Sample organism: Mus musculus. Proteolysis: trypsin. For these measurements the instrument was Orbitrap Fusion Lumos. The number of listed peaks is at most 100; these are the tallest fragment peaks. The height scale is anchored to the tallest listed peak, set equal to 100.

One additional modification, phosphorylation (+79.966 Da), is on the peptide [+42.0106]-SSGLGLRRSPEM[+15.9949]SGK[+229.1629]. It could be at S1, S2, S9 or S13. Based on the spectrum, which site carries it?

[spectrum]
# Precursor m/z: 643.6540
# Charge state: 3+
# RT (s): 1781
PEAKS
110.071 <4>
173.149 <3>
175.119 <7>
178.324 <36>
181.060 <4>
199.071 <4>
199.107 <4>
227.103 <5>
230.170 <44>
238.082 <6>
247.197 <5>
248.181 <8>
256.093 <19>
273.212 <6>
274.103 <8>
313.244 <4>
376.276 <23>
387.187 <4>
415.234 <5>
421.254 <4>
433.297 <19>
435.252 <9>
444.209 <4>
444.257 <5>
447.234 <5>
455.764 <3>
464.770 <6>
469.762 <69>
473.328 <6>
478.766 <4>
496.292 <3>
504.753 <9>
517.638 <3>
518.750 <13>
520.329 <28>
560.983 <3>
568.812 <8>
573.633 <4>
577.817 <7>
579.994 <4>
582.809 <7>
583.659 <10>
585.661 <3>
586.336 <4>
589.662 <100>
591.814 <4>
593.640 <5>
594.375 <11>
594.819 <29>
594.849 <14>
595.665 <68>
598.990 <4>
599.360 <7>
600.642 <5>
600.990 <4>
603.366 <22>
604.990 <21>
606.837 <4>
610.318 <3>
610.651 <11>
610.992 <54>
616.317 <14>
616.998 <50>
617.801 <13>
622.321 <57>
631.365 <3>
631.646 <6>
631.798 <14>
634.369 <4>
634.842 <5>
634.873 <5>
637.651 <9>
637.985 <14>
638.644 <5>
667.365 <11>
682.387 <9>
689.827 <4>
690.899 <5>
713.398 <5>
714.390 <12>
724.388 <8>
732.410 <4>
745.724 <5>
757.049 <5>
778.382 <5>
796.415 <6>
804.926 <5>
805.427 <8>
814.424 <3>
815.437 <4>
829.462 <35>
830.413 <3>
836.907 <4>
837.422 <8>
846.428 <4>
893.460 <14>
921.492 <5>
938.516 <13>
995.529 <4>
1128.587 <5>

The modification resides on S9; written in full, [+42.0106]-SSGLGLRRS[+79.9663]PEM[+15.9949]SGK[+229.1629]. y3 at 520.329, b11 2+ at 631.798 and y6 at 893.460 will fit S9 but will not fit S13. Modification at S9 explains b3 at 274.103, b8 2+ at 435.252 and b7 at 713.398; modification at S2 does not. The assignment to S9 agrees with b3 at 274.103, b8 2+ at 435.252 and b7 at 713.398, while the assignment to S1 does not.

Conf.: 99%
Fragment matches: 376.276: y1 | 433.297: y2 | 520.329: y3 | 667.365: y4 | 796.415: y5 | 893.460: y6 | 447.234: y6 2+ | 600.642: y14 3+ | 274.103: b3 | 387.187: b4 | 444.209: b5 | 713.398: b7 | 435.252: b8 2+ | 518.750: b9 2+ | 631.798: b11 2+ | 603.366: y4-CH4SO | 732.410: y5-CH4SO | 829.462: y6-CH4SO | 415.234: y6-CH4SO 2+ | 199.071: b2-H2O | 256.093: b3-H2O | 938.516: b9-H3PO4 | 469.762: b9-H3PO4 2+ | 582.809: b11-H3PO4 2+ | 610.992: prec-H3PO4 3+ | 622.321: prec-CH4SO 3+ | 637.651: prec-H2O 3+ | 230.170: tag ion | 637.985: prec-H2O 3+ 13C